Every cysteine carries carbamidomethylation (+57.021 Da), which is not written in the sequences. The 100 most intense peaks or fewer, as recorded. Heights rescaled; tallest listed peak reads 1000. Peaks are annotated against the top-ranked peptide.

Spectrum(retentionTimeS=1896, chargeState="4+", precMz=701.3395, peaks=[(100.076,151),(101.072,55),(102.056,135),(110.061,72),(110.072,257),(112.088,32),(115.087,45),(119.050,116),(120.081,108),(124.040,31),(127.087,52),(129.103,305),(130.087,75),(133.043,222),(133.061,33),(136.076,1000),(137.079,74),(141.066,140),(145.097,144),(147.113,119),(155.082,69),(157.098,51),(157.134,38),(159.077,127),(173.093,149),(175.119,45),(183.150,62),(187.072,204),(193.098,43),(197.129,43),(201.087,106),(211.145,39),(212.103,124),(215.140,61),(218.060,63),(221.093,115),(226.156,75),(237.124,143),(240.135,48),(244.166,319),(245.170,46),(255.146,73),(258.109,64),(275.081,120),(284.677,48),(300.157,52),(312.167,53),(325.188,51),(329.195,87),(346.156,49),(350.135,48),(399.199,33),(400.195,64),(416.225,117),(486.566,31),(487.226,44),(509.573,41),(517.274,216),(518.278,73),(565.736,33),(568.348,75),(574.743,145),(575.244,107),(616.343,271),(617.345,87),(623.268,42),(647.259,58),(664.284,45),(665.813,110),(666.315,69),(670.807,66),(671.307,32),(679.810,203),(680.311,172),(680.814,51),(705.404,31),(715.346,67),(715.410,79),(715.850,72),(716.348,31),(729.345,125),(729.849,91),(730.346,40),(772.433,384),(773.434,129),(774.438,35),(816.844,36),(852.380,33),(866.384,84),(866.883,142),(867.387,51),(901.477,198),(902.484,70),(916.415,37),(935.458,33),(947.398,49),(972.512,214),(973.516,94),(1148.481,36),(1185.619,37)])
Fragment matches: [(101.072, "immonium Q"), (102.056, "immonium E"), (112.088, "immonium R-NH3"), (133.043, "immonium C(cam)"), (175.119, "y1"), (212.103, "internal GGP"), (255.146, "y2-NH3"), (258.109, "internal AEG"), (275.081, "internal CGG"), (300.157, "internal VAE"), (312.167, "y3-NH3"), (325.188, "internal GGPL"), (329.195, "y3"), (346.156, "internal CKG"), (399.199, "y4-NH3"), (400.195, "b3"), (416.225, "y4"), (486.566, "b14(3+)"), (487.226, "b4"), (517.274, "y5"), (518.278, "y5 iso1"), (565.736, "b11-H2O(2+)"), (574.743, "b11(2+)"), (575.244, "b11(2+) iso1"), (616.343, "y6"), (617.345, "y6 iso1"), (623.268, "b12(2+)"), (647.259, "b5"), (670.807, "b13-H2O(2+)"), (671.307, "b13-H2O(2+) iso1"), (679.810, "b13(2+)"), (680.311, "b13(2+) iso1"), (680.814, "b13(2+) iso2"), (715.410, "y7"), (729.345, "b14(2+)"), (729.849, "b14(2+) iso1"), (730.346, "b14(2+) iso2"), (772.433, "y8"), (773.434, "y8 iso1"), (774.438, "y8 iso2"), (866.384, "b17(2+)"), (866.883, "b17(2+) iso1"), (867.387, "b17(2+) iso2"), (901.477, "y9"), (902.484, "y9 iso1"), (947.398, "b8"), (972.512, "y10"), (973.516, "y10 iso1"), (1148.481, "b11"), (1185.619, "y13")]
Proposed peptide: RQDSCKGDSGGPLVCGGVAEGVVTSGPR
Est. probability: 0.99
Modifications: only the fixed ones; Calculated mass: 2801.3185 Da; Mass error: +3.7 ppm; Matched intensity: 48%; Cleavages seen: 19 of 27; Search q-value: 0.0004; Taxon: Equus caballus; Neutral mass: 2801.329 Da

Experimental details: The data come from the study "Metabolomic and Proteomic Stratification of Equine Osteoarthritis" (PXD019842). Species of origin: Equus caballus. The sample: material: synovial fluid; extract: native (no depletion). Proteolysis was carried out with trypsin. The experiment used Q Exactive as its mass spectrometer.